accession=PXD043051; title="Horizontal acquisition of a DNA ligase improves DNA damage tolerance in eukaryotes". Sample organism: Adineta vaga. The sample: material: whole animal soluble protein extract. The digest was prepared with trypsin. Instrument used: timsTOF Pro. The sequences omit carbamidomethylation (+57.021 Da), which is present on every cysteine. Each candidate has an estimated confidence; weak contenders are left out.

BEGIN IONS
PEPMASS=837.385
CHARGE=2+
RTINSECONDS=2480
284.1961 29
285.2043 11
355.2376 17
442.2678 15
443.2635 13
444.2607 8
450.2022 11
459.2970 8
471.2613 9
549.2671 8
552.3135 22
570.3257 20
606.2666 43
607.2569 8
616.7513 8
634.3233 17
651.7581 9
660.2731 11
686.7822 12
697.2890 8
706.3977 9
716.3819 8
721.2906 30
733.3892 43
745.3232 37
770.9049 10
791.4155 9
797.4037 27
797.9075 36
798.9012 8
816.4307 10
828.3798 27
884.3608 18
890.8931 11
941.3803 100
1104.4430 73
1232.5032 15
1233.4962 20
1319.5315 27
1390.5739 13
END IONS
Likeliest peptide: ALVASQYGYDGNMER, probability 0.99
Mods: none
Calculated mass: 1672.7515 Da
Bonds covered: 9 of 14
Neutral mass: 1672.755 Da
Residues the ladder does not order: A1-L2, G11-R15
Ions assigned:
- 941.3803: y8
- 1104.4430: y9
- 606.2666: y5
- 733.3892: b7
- 745.3232: y13++
- 721.2906: y6
- 284.1961: b3
- 1319.5315: y11
- 828.3798: precursor-H2O++
- 552.3135: b6-H2O
- 570.3257: b6
- 1233.4962: y10 isotope
- 884.3608: y7
- 355.2376: b4
- 442.2678: b5
- 1232.5032: y10
- 1390.5739: y12
- 686.7822: y12-H2O++
- 450.2022: internal ASQY
- 660.2731: y11++
- 651.7581: y11-NH3++
- 616.7513: y10++